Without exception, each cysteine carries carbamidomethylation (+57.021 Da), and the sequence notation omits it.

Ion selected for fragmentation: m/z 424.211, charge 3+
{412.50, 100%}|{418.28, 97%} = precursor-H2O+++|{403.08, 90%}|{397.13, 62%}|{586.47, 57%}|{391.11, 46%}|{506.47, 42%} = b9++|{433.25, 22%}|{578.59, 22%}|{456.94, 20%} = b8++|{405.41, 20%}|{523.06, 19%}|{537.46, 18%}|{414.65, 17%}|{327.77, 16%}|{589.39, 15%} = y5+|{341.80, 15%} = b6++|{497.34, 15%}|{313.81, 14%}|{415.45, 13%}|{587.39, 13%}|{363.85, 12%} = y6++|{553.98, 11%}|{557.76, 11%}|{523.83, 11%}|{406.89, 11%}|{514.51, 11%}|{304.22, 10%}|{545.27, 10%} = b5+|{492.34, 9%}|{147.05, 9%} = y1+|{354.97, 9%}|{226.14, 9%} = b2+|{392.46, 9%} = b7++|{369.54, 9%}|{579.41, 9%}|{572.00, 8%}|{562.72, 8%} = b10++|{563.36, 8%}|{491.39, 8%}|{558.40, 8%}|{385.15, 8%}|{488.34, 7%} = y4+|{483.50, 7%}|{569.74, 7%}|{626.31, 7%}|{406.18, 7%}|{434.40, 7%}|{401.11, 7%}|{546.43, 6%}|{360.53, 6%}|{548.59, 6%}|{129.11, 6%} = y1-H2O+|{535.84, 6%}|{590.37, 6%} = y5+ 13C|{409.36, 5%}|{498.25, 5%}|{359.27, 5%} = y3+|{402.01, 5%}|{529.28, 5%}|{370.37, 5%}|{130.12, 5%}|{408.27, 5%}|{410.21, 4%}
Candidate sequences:
1) PQM(ox)GDHTEVLK (confidence 0.99)
Formula: C53H87N15O19S
Theoretical neutral mass: 1269.6023 Da
Backbone bonds with an ion: 7 of 10
Measured neutral mass: 1269.611 Da
Peptide ends: one end was not made by the enzyme
Residues the ladder does not order: P1-Q2, M3-D5

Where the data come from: Tandem mass spectra were obtained on Orbitrap Fusion ETD by means of CID fragmentation. Expect fragment mass errors of up to 0.5 m/z. No biological sample was used; the peptides were synthesised.